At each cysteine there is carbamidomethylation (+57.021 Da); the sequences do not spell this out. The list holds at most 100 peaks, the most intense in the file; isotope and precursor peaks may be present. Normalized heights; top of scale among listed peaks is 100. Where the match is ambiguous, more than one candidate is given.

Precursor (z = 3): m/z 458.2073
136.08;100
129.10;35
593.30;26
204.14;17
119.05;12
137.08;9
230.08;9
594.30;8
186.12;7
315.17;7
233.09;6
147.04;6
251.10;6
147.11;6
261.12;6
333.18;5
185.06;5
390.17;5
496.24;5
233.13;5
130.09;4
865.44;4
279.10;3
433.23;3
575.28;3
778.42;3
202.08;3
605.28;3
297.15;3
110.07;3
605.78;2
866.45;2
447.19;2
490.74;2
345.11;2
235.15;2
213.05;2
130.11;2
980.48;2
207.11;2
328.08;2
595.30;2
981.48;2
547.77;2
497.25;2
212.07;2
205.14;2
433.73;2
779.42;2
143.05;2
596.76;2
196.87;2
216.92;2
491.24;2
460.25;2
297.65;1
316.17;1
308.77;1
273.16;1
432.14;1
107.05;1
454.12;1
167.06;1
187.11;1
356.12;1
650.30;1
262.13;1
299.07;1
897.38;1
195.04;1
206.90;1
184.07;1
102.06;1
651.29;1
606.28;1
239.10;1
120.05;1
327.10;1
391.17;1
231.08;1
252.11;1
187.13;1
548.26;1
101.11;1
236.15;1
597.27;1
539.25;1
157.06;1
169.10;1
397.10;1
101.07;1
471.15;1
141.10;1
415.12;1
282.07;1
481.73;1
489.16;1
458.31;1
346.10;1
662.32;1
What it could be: {"YDNDSGKPYEGK": "near certain"}
PTMs: none; Theoretical neutral mass: 1371.5943 Da; Backbone bonds with an ion: 10 of 11; Protein match: Protein arginine methyltransferase NDUFAF7 (CAALFM_C109570WA, Q5APE5); Location: 319-330; Taxon: Candida albicans
Fragment annotation: y1 at 147.11; y2 at 204.14; y3 at 333.18; y4 at 496.24; y5 at 593.30; y5^2+ at 297.15; y7 at 778.42; y8 at 865.44; y8^2+ at 433.23; y9 at 980.48; y9^2+ at 490.74; y10^2+ at 547.77; y11^2+ at 605.28; b2 at 279.10; y1-H2O at 129.10; y1-NH3 at 130.09; y2-H2O at 186.12; y2-NH3 at 187.11; y3-H2O at 315.17; y5-H2O at 575.28; y9-H2O^2+ at 481.73; y10-NH3^2+ at 539.25; y11-NH3^2+ at 596.76; a2 at 251.10; int DN-CO at 202.08; int DN at 230.08; int PY-CO at 233.13; int PY at 261.12; int SGK at 273.16; int DND at 345.11; int PYE at 390.17; int DNDS at 432.14; int PYEG at 447.19; immonium K at 101.11; immonium E at 102.06; immonium Y at 136.08; y1-H2O isotope at 130.11; immonium Y isotope at 137.08; y2-H2O isotope at 187.13; y2 isotope at 205.14; int DN isotope at 231.08; a2 isotope at 252.11; int PY isotope at 262.13; y5^2+ isotope at 297.65; y3-H2O isotope at 316.17; int PYE isotope at 391.17; y8^2+ isotope at 433.73; y9^2+ isotope at 491.24; y4 isotope at 497.25; y10^2+ isotope at 548.26; y5 isotope at 594.30; y5 2nd isotope at 595.30; y11-NH3^2+ isotope at 597.27; y11^2+ isotope at 605.78; y11^2+ 2nd isotope at 606.28; y7 isotope at 779.42; y8 isotope at 866.45; y9 isotope at 981.48

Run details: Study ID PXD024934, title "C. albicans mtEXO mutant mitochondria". The specimen is from Candida albicans. Conditions of this sample: material: isolated mitochondria; extract: FASP trypsin digest. Proteolysis: trypsin. Fragment spectra were generated by HCD and measured on LTQ Orbitrap Elite.